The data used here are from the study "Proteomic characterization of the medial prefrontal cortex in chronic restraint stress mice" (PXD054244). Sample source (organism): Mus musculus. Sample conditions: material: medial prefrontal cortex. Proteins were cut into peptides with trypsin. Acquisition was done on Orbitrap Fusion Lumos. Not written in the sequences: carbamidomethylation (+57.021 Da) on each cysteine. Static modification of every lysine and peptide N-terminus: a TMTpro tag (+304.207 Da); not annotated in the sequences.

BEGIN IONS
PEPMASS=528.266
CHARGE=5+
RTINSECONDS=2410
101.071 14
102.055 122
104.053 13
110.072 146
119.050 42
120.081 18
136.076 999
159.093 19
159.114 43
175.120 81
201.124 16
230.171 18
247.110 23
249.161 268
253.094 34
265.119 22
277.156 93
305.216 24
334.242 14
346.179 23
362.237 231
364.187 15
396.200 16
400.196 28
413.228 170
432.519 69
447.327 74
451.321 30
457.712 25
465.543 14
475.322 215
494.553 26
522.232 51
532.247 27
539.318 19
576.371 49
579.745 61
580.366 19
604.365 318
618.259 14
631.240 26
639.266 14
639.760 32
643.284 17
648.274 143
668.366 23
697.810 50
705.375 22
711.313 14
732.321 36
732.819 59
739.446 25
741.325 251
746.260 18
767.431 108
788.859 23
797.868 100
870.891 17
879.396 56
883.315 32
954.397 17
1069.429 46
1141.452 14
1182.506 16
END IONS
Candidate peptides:
#1 GLEYLYLSVHDEDRDDHTR (firm)
Modifications: only the fixed ones; Chemical formula: C108[13C]7H174N30[15N]2O39; Bonds covered: 16 of 18; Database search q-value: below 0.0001; Source protein: Cytoplasmic dynein 1 light intermediate chain 2 (Dync1li2, Q6PDL0); Protein positions: 85-103; Protein's organism: Mus musculus
Assignments: Imm-E (102.055) | Imm-H (110.072) | Imm-Y (136.076) | y1 (175.120) | int LS (201.124) | int YL-CO (249.161) | int HD (253.094) | int YL (277.156) | whole tag (305.216) | a1 (334.242) | int YLS-H2O (346.179) | b1 (362.237) | int YLS (364.187) | y3-NH3 (396.200) | y6^2+ (400.196) | y3 (413.228) | y10^3+ (432.519) | a2 (447.327) | y7^2+ (457.712) | y11^3+ (465.543) | b2 (475.322) | y12^3+ (494.553) | y8^2+ (522.232) | y13^3+ (532.247) | a3 (576.371) | y9^2+ (579.745) | b3 (604.365) | y10-H2O^2+ (639.266) | y10-NH3^2+ (639.760) | y5 (643.284) | y10^2+ (648.274) | y11^2+ (697.810) | y12-H2O^2+ (732.321) | y12-NH3^2+ (732.819) | y12^2+ (741.325) | b4 (767.431) | y13-H2O^2+ (788.859) | y13^2+ (797.868) | y14-NH3^2+ (870.891) | y14^2+ (879.396) | y9-NH3 (1141.452)